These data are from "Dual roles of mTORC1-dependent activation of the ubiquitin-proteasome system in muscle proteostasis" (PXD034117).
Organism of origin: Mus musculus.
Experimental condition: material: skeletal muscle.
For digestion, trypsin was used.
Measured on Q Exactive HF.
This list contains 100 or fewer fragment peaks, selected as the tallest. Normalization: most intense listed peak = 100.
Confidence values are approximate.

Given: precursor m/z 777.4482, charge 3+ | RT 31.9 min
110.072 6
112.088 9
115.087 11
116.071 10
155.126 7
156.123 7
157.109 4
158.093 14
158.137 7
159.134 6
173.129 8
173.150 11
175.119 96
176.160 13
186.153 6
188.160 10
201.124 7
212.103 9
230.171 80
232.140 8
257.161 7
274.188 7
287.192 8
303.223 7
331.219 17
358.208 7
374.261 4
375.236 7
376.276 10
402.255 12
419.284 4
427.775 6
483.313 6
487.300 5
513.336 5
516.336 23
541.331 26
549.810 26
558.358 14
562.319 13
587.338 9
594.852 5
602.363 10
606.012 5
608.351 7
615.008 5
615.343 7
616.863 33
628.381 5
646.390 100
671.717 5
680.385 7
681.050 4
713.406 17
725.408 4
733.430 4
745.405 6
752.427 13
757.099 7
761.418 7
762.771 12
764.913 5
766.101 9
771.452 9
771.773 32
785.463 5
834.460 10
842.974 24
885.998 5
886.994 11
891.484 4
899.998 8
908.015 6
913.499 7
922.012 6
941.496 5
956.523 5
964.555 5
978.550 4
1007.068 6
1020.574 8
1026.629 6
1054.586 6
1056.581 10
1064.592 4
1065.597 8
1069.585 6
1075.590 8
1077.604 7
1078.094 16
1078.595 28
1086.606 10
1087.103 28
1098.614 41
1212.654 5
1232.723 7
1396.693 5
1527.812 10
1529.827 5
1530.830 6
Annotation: 175.12 (y1 +R), 274.19 (y2 +V), 375.24 (y3 +T), 646.39 (y6 +GTI), 761.42 (y7 +D), 1232.72 (y9 +NK(tmt)), 616.86 (y9^2), 886.99 (y14^2), 331.22 (b1 +(tmt)-T), 402.26 (b2 +A), 558.36 (b3 +R), 1098.61 (b8), 549.81 (b8^2), 1212.65 (b9 +N), 785.46 (b10^2 +K(tmt)), 842.97 (b11^2 +D), 922.01 (b13^2 +GT), 978.55 (b14^2 +I), 157.11 (y1-H2O), 158.09 (y1-NH3), 257.16 (y2-NH3), 358.21 (y3-NH3), 628.38 (y6-H2O), 608.35 (y9-NH3^2), 956.52 (y15-NH3^2), 541.33 (b3-NH3), 752.43 (b5-NH3), 834.46 (b11-NH3^2), 913.50 (b13-NH3^2), 303.22 (a1), 374.26 (a2), 771.77 (prec-NH3^3), 173.13 (int. TV-CO), 201.12 (int. TV), 212.10 (int. PN), 587.34 (int. DNK(tmt)), 112.09 (R-NH3 immonium), 230.17 (intact tag)
Suggested sequence: (tmt)-TARPNITDNK(tmt)DGTITVR
Certainty: confident
Molecular formula: C93[13C]8H174N28[15N]2O32; Precursor error: +4.6 ppm; Measured neutral mass: 2329.323 Da; Residues the ladder does not order: P4-D8, G12-T13